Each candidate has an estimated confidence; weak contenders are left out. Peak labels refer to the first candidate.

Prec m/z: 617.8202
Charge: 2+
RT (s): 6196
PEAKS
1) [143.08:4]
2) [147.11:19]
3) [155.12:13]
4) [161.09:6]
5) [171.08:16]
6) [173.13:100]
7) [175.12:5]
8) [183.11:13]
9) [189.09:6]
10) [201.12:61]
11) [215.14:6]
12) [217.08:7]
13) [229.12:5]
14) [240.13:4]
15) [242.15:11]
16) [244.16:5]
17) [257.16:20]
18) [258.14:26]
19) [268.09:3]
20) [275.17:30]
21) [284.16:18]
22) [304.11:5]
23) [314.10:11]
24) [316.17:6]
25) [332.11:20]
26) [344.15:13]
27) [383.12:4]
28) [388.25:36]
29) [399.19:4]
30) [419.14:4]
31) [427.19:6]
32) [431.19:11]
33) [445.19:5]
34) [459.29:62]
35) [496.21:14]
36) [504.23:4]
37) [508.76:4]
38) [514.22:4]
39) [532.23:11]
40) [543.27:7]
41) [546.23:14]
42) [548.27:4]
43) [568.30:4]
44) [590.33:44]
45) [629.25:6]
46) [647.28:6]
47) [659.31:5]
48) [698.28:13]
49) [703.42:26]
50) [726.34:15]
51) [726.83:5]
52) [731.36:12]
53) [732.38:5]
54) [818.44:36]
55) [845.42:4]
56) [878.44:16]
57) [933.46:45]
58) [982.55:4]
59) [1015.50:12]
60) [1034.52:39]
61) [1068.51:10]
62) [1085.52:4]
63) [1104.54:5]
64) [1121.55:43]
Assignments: y1 = 147.11, ST-28 internal = 161.09, ST-18 internal = 171.08, a2 = 173.13, b2-18 = 183.11, ST internal = 189.09, b2 = 201.12, TD internal = 217.08, DL internal = 229.12, LQ internal = 242.15, y2-18 = 257.16, y2-17 = 258.14, y2 = 275.17, b3-18 = 284.16, STD internal = 304.11, TDD-18 internal = 314.10, LMA internal = 316.17, TDD internal = 332.11, DDL internal = 344.15, y3 = 388.25, b4-18 = 399.19, STDD internal = 419.14, DLMA internal = 431.19, TDDL internal = 445.19, y4 = 459.29, y9-18(2+) = 508.76, b5-18 = 514.22, y5 = 590.33, y6 = 703.42, y7 = 818.44, y8 = 933.46, y9 = 1034.52, y10 = 1121.55
Proposed sequence: LSTDDLMALQK
Chance of being right: 0.99
Modifications: none; Molecular formula: C52H91N13O19S; Calculated monoisotopic mass: 1233.6275 Da; Precursor mass error: -1.3 ppm; Explained intensity: 77%; Observed mass: 1233.626 Da

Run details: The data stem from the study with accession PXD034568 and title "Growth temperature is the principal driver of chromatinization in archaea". The sample: organism: Methanomassiliicoccus luminyensis; strain: DSM 25720; material: cells; extract: whole cell extract; time: 10 days growth. The proteins underwent trypsin digestion. Mass spectrometer: Q Exactive. Fragmentation method: HCD.